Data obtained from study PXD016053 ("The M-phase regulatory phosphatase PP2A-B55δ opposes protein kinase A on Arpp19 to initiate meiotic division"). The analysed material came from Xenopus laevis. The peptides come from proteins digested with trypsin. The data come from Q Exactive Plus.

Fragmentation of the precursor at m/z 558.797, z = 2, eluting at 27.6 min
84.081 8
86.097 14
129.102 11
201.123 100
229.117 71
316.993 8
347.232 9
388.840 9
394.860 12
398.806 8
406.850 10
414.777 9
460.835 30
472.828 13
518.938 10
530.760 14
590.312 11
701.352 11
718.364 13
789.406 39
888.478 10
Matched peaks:
84.081 → immonium K-NH3
86.097 → immonium L/I
129.102 → y1-H2O
201.123 → a2
229.117 → b2
347.232 → y3
590.312 → y5
701.352 → y6-NH3
718.364 → y6
789.406 → y7
888.478 → y8
Matches:
- DLVAQNESLK | 99%
Modifications: none; Calculated mass: 1115.5823 Da; Explained intensity: 70%; Cleavages seen: 5 of 9; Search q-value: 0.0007; Neutral mass: 1115.579 Da; Order taken from the database: D1-L2, N6-E7, S8-K10